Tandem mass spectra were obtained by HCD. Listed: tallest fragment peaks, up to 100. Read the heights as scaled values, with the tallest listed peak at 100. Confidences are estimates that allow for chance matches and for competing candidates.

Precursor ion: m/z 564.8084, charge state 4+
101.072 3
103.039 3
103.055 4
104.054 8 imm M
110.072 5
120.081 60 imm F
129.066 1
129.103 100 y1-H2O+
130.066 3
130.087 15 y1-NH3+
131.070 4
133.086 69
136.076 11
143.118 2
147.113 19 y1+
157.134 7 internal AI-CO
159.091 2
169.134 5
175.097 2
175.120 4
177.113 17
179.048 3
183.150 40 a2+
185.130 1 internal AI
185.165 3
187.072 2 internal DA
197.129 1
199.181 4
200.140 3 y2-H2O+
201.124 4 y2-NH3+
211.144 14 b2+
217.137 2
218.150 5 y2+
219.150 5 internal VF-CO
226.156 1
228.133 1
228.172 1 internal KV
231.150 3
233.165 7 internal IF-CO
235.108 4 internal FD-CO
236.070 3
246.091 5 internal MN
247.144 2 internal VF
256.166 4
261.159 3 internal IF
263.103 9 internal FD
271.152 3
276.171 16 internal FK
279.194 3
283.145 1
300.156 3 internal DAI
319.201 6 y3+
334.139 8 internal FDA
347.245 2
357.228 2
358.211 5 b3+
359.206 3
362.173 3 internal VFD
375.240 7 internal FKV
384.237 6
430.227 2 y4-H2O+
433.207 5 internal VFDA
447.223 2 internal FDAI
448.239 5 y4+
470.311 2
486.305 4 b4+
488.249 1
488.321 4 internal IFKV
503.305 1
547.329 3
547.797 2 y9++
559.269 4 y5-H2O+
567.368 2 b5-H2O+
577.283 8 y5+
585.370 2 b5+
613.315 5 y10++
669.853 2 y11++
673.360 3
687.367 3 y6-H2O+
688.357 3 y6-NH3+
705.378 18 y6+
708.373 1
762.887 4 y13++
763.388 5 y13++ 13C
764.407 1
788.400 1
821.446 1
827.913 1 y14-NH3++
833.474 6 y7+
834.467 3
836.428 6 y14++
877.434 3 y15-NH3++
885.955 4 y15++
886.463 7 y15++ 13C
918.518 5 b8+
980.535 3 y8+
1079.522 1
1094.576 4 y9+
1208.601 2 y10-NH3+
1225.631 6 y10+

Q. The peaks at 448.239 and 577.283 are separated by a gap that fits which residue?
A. The spacing of 129.044 matches glutamate (E), whose residue mass is 129.043.

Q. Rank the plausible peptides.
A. PIFKVFDAIMNFKKEETAK (prob. 0.99)

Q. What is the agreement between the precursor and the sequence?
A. Theoretical m/z = 564.8079, thus error = +0.9 ppm.